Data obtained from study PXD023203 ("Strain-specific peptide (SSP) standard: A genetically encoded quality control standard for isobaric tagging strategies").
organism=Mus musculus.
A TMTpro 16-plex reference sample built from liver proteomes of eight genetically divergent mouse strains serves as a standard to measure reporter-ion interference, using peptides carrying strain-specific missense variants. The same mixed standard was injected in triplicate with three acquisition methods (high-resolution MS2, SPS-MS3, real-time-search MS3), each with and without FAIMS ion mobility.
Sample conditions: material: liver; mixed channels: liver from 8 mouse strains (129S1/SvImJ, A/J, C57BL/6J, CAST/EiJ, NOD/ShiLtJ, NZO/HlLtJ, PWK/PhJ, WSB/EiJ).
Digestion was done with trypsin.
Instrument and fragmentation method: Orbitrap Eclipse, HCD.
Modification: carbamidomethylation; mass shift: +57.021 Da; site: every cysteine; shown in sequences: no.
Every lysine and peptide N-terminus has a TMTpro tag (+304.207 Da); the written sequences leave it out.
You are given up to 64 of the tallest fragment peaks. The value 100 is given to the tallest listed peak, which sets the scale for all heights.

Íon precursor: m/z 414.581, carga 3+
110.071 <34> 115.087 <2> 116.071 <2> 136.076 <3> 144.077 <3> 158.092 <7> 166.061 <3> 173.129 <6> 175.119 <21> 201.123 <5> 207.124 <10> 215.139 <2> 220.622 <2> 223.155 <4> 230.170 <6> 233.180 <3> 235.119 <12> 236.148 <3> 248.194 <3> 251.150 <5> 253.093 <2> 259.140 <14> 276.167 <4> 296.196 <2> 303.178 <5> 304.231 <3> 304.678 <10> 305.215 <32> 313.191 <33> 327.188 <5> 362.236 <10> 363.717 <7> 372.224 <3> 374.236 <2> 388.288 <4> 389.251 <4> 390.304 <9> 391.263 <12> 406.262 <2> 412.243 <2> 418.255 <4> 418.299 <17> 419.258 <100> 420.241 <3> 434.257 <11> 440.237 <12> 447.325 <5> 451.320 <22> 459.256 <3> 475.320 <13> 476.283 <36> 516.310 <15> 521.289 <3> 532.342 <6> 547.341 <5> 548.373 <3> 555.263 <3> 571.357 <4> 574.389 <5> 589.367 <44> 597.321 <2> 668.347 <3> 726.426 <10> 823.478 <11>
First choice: NPHLSLTR
Match confidence: 99%
Not ruled out: none
Calculated mass: 1240.7213 Da; Bonds covered: 7 of 7; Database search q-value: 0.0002; Precursor neutral mass: 1240.721 Da; Residues whose order the peaks leave open: none
Peak labels:
- b1, 419.258
- y5, 589.367
- y4, 476.283
- imm H, 110.071
- tag ion, 305.215
- y1, 175.119
- b2, 516.310
- y2-NH3, 259.140
- a1, 391.263
- int PH, 235.119
- y7, 823.478
- int PH-CO, 207.124
- y6, 726.426
- y1-NH3, 158.092
- y6^2+, 363.717
- int LS-CO, 173.129
- b3^2+, 327.188
- int LS, 201.123
- int HL, 251.150
- int HL-CO, 223.155
- y5-H2O, 571.357
- y3, 389.251
- y2, 276.167
- y3-NH3, 372.224
- y4-NH3, 459.256
- y7^2+, 412.243
- int LT, 215.139